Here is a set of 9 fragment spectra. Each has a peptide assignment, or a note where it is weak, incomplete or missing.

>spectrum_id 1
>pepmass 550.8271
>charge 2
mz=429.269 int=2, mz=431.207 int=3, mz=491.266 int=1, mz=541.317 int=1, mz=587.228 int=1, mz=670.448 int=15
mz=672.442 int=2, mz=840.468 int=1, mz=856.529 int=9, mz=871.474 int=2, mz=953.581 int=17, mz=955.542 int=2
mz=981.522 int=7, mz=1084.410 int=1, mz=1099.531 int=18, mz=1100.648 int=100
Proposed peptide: FPWPK[+86.0368]VLK, 0.30; or FPWPKVLK[+86.0368], 0.10
The fragments leave the site open.
Peaks accounted for for the leading candidate:
1100.65	precursor
953.58	y(7)
670.45	y(5)
856.53	y(6)
431.21	b(3)

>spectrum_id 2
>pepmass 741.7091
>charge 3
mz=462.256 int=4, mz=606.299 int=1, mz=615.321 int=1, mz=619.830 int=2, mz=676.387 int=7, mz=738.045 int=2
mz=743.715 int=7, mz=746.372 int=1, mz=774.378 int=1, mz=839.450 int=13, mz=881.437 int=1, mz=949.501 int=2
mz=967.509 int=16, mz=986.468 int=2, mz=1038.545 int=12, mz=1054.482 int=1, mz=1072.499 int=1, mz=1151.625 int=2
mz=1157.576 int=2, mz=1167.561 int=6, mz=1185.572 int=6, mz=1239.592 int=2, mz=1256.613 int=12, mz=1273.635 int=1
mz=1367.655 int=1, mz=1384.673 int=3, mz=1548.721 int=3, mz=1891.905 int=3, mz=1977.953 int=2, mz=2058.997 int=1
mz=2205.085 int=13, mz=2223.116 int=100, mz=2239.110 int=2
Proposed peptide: LKNEGENEASLAQYK[+86.0368]ESVK, 0.40
Peaks accounted for:
2223.12	precursor
967.51	y(7)
839.45	y(6)
1256.61	b(12)
1038.55	y(8)
676.39	y(5)
1167.56	b(11)-H2O
1185.57	b(11)
462.26	y(4)
1384.67	b(13)
1239.59	b(12)-NH3
1151.63	y(9)
1977.95	b(17)
949.50	y(7)-H2O
619.83	y(10)++
1157.58	a(11)
1054.48	b(10)-H2O
774.38	b(14)++
2059.00	b(18)-H2O
881.44	b(15)++
1072.50	b(10)
1367.66	b(13)-NH3

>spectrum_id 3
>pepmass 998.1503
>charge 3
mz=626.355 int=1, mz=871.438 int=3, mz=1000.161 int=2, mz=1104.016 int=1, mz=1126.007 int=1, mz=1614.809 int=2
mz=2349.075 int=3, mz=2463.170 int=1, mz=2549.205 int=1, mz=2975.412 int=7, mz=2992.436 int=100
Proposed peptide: AASK[+86.0368]SIVNNGHSFNVEFDDSQDNAVLK, 0.35
Peaks accounted for:
2992.44	precursor
871.44	b(16)++
2349.08	y(21)
626.36	b(6)-H2O
2549.21	y(23)

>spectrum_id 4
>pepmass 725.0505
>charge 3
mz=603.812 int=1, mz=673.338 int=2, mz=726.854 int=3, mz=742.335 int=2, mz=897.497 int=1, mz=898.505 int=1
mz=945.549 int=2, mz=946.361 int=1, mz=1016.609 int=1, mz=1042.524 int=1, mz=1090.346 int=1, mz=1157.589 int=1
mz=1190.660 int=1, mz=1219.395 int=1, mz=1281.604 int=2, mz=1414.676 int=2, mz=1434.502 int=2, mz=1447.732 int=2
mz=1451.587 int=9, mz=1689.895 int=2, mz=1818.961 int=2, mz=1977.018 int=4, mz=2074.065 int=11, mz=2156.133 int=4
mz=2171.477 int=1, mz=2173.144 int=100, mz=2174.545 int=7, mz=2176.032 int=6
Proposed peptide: VPSAESGGGLQSSAVKEDLK[+86.0368]K, 0.20; or VPSAESGGGLQSSAVK[+86.0368]EDLKK, 0.20
The fragments leave the site open.
Peaks accounted for for the leading candidate:
2173.14	precursor
2074.07	y(20)
1977.02	y(19)
742.34	b(9)
1818.96	y(17)
1689.90	y(16)
945.55	y(7)
1016.61	y(8)
1190.66	y(10)

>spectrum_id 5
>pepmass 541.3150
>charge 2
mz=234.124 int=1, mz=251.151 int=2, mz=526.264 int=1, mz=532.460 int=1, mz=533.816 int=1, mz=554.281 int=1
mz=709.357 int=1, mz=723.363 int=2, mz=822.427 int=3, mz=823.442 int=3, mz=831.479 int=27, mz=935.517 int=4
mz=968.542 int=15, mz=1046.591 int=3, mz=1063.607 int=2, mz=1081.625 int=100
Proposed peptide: LHEEK[+86.0368]VIK, 0.85
Mods: hydroxyisobutyrylation on K5 | Elemental formula: C49H84N12O15 | Monoisotopic mass: 1080.6179 Da | Precursor mass error: -2.3 ppm | Backbone bonds with an ion: 5 of 7 | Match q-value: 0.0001
Peaks accounted for:
1081.63	precursor
831.48	y(6)
968.54	y(7)
935.52	b(7)
822.43	b(6)
251.15	b(2)
723.36	b(5)

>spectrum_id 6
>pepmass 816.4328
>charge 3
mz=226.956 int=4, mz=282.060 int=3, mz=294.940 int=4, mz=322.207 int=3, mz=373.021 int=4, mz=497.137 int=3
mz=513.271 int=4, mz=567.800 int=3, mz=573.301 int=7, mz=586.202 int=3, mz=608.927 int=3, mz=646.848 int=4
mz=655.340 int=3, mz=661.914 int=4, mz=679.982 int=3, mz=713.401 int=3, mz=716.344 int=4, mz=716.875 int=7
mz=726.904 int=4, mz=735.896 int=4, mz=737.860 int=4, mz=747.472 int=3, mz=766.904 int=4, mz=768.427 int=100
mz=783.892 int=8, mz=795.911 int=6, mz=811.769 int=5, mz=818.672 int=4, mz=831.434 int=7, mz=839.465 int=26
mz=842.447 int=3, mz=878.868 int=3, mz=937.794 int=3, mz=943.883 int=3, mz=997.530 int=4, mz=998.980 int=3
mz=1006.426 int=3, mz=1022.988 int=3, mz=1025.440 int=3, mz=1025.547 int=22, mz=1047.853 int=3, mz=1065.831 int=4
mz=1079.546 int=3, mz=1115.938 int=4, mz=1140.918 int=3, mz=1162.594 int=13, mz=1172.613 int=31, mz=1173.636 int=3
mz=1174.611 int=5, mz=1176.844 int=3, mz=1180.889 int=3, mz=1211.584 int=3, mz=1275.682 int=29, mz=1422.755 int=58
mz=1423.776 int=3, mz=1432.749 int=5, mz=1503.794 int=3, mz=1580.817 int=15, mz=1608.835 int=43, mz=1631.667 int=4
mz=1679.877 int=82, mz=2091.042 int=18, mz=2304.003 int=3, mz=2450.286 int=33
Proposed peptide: unknown

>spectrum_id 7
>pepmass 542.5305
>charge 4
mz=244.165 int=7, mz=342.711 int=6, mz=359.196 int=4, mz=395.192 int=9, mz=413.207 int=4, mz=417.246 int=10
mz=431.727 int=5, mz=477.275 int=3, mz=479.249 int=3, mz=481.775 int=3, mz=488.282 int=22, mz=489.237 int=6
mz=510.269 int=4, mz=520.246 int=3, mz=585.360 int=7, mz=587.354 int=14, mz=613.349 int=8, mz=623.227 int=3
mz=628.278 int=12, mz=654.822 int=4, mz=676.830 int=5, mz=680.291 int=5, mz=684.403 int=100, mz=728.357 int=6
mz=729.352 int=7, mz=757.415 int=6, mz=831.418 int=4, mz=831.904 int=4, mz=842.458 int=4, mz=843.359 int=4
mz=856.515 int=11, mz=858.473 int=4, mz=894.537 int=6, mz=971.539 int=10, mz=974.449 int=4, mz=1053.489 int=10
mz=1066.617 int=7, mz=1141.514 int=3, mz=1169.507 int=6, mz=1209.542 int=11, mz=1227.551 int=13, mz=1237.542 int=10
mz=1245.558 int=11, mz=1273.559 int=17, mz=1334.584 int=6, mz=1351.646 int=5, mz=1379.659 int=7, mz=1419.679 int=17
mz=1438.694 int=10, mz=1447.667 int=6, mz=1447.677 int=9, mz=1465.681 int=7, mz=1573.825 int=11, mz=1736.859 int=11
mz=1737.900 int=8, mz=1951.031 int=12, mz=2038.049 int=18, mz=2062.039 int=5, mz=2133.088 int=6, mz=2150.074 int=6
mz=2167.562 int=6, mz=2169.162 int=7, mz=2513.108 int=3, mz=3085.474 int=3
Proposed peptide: ESK[+86.0368]YGAHNYHPLPVALER, 0.90
Mods: hydroxyisobutyrylation on K3 | Elemental formula: C98H147N27O29 | Monoisotopic mass: 2166.0858 Da | Precursor mass error: +3.3 ppm | Backbone bonds with an ion: 8 of 17 | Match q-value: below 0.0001 | Protein's organism: Mus musculus
Peaks accounted for:
684.40	y(6)
488.28	y(4)
2038.05	y(17)
1273.56	b(10)
587.35	y(5)
1951.03	y(16)
628.28	b(10)-H2O++
1573.83	y(14)
1245.56	a(10)
417.25	y(3)
1465.68	b(12)-H2O
894.54	y(8)
510.27	y(17)++++
831.90	b(14)-NH3++
413.21	b(3)-H2O
831.42	b(14)-H2O++

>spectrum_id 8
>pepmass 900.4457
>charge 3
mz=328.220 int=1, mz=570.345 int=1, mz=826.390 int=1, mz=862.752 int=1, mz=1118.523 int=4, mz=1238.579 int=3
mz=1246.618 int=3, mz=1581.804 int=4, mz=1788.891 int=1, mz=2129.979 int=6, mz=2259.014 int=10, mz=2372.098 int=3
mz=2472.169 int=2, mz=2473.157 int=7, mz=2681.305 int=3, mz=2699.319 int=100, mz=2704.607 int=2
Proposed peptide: LITLEEEM[+15.9949]TK[+86.0368]YKPESDELTAEK, 0.35
Peaks accounted for:
2699.32	precursor
2259.01	y(18)
2473.16	y(20)
2129.98	y(17)
1118.52	y(10)
1581.80	b(12)
2372.10	y(19)
1246.62	y(11)
570.35	b(5)
862.75	y(21)+++
328.22	b(3)

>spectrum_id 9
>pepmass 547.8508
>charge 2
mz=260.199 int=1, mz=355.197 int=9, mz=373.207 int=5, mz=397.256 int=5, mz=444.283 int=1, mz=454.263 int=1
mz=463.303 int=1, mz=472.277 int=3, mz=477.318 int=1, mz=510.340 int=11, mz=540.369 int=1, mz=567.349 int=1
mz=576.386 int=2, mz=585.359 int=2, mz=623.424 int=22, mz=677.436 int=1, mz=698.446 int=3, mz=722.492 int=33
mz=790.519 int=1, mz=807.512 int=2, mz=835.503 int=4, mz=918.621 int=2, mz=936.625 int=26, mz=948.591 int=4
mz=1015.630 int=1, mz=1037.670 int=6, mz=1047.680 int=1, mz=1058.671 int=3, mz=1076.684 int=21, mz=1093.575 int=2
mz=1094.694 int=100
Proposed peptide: GTK[+86.0368]VILHLK, 0.90
Mods: hydroxyisobutyrylation on K3 | Elemental formula: C51H91N13O13 | Monoisotopic mass: 1093.6859 Da | Precursor mass error: +1.0 ppm | Backbone bonds with an ion: 8 of 8 | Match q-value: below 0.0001
Peaks accounted for:
1094.69	precursor
722.49	y(6)
936.63	y(7)
623.42	y(5)
510.34	y(4)
355.20	b(3)-H2O
1037.67	y(8)
373.21	b(3)
397.26	y(3)
948.59	b(8)
835.50	b(7)
472.28	b(4)
698.45	b(6)
585.36	b(5)
807.51	a(7)
477.32	int. ILHL
567.35	b(5)-H2O
444.28	a(4)
463.30	int. VILH
260.20	y(2)
454.26	b(4)-H2O

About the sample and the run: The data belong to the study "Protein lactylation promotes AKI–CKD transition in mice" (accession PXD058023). Sample from Mus musculus. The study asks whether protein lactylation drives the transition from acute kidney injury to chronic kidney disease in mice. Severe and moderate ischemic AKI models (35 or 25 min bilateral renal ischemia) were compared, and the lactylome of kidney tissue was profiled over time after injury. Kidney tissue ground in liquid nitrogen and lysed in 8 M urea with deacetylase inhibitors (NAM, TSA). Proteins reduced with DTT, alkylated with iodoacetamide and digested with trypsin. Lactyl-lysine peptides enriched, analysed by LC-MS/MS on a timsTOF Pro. Protease for the digest: trypsin. The instrument in this experiment was timsTOF Pro. The software merged each recognised isotope cluster into one peak at charge 1.